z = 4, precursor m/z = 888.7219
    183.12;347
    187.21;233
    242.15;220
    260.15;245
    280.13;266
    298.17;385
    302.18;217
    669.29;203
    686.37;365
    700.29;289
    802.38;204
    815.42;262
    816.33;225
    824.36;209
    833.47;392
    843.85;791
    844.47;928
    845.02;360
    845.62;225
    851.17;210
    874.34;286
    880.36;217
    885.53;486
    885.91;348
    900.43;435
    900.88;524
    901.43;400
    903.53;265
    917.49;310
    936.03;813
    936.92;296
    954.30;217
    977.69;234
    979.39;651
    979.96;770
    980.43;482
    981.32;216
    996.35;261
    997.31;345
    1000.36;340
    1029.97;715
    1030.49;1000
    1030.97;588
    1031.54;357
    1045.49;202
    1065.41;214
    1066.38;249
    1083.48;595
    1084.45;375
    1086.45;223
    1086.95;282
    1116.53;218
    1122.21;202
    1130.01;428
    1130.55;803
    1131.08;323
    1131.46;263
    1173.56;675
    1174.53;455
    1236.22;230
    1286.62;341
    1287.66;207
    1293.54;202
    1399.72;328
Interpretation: SKENNIFYSPISITSALGMVLLGAKDNTAQQIK
How sure: secure, 99%
Modifications: none
Elemental formula: C157H259N41O50S
Calculated mass: 3550.8705 Da
Explained intensity: 48%
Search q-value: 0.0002
From protein: Serpin B3 (SERPINB3, P29508)
Residues: 22-54
Residues whose order the peaks leave open: S1-I6, P10-I11, G18-V20, N27-Q31, I32-K33
Annotation: 242.15 is y2-H2O, 260.15 is y2, 669.29 is b6-NH3, 686.37 is b6, 802.38 is y7, 815.42 is b7-H2O or y15 2+, 833.47 is b7, 843.85 is y16 2+, 900.88 is y17 2+, 917.49 is y8, 936.03 is y18 2+, 979.96 is y19 2+, 996.35 is b8, 1030.49 is y20 2+, 1045.49 is y9, 1065.41 is b9-H2O, 1066.38 is b9-NH3, 1083.48 is b9, 1084.45 is b9 iso1, 1086.95 is y21 2+, 1116.53 is y10, 1130.55 is y22 2+, 1173.56 is y11, 1174.53 is y11 iso1, 1286.62 is y12, 1287.66 is y12 iso1, 1293.54 is b11, 1399.72 is y13

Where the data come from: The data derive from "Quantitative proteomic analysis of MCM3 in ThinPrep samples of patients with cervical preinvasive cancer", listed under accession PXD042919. The origin of the sample is Homo sapiens. Sample conditions: material: cervical cytology cells (ThinPrep liquid-based sample); method: Orbitrap Fusion Lumos, DDA. Protein digestion was performed with trypsin. Low-resolution MS/MS; allow 0.5 m/z on fragment masses.